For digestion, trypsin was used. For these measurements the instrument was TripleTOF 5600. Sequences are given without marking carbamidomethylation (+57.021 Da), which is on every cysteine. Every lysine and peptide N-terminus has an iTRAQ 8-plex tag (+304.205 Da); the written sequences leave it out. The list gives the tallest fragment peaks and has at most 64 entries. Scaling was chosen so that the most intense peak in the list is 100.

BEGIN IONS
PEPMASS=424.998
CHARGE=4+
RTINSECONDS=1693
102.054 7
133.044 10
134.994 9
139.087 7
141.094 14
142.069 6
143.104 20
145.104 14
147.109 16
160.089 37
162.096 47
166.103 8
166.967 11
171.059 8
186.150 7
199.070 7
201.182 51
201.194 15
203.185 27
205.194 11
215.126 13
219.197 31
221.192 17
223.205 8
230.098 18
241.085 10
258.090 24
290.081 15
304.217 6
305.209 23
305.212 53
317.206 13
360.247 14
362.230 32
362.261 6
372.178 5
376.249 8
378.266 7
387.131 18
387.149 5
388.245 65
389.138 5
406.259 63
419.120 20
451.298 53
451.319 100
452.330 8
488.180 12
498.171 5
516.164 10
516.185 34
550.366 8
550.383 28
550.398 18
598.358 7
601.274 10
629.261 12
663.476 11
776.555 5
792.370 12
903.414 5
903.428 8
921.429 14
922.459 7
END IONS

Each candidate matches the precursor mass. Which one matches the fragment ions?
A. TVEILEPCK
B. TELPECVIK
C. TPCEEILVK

(C)
Count of matched b and y ions: 2 for A, 3 for B and 6 for C.

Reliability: 99%
Peak identities:
mz,ion
102.054,imm E
133.044,imm C(cam)
305.212,intact tag
378.266,a1
406.259,b1
451.319,y1
550.383,y2
663.476,y3
776.555,y4
903.414,b5-H2O
921.429,b5